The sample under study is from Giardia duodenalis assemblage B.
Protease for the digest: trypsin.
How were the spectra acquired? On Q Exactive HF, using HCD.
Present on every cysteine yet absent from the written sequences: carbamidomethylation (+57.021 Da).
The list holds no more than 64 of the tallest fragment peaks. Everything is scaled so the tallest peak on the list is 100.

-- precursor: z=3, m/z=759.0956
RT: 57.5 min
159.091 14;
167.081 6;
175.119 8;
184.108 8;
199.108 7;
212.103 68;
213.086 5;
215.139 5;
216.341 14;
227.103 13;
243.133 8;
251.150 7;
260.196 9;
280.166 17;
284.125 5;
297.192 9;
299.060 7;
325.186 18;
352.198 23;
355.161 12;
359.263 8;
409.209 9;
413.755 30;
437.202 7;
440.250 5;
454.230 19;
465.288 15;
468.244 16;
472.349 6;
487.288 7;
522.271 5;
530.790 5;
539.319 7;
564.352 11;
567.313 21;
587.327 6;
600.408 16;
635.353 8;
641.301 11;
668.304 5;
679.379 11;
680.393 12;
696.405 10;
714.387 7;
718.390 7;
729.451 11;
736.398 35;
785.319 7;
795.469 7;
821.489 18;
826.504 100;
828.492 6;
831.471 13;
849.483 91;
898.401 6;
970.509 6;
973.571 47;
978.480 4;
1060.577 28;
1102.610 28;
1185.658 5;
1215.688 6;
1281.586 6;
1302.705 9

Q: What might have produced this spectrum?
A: TIHIVDGLPNIEFPEGALVLK, probability 99%

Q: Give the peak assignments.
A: y8+ = 826.504, b8+ = 849.483, PN internal = 212.103, y9+ = 973.571, b7+ = 736.398, y8++ = 413.755, y10+ = 1102.610, b10+ = 1060.577, b3+ = 352.198, PEGALV internal = 567.313, PNIE internal = 454.230, a8+ = 821.489, LPN internal = 325.186, y6+ = 600.408, PEGAL internal = 468.244, b4+ = 465.288, PE internal = 227.103, b8-H2O+ = 831.471, PEGA internal = 355.161, b5+ = 564.352, y7+ = 729.451, b6+ = 679.379, b12+ = 1302.705, y2+ = 260.196, IE internal = 243.133, PN-CO internal = 184.108, y3+ = 359.263, PE-CO internal = 199.108, IH internal = 251.150, b7-H2O+ = 718.390, y9++ = 487.288, y11+ = 1215.688, b11++ = 587.327, y4+ = 472.349, PEG internal = 284.125, b2+ = 215.139, b10-NH3++ = 522.271, b10++ = 530.790

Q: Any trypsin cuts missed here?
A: There are none.

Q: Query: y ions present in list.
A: y2, y3, y4, y6, y7, y8, y9, y10 and y11.